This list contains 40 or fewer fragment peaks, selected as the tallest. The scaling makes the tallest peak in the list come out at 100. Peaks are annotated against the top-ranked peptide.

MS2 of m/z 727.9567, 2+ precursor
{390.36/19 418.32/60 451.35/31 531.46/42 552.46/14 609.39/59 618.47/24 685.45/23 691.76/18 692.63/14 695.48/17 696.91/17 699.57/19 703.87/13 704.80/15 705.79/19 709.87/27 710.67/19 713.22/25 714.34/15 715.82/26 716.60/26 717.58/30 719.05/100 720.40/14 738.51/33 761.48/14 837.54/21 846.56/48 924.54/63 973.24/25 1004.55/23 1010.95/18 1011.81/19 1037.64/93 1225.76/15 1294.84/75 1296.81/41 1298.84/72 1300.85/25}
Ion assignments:
y1	451.35
y2	552.46
y3	609.39
y4	738.51
y5	837.54
y6	924.54
y7	1037.64
b1	418.32
b2	531.46
b3	618.47
b4	717.58
b5	846.56
b7	1004.55
y4-H2O	720.40
b4-H2O	699.57
a1	390.36
parent-H2O++	719.05
Sequence: (tmtpro)-IISVEGTK(tmtpro)
ID confidence: near certain, 99%
Modified residues: a TMTpro tag on the N-terminus and a TMTpro tag on K8
Matched intensity: 55%
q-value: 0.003

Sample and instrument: Source organism: Drosophila melanogaster. Conditions of this sample: material: larval brain; extract: streptavidin pull-down of biotinylated proteins. Protease for the digest: trypsin. Recorded with CID fragmentation (instrument: Orbitrap Fusion Lumos). Fragment tolerance: 0.5 m/z.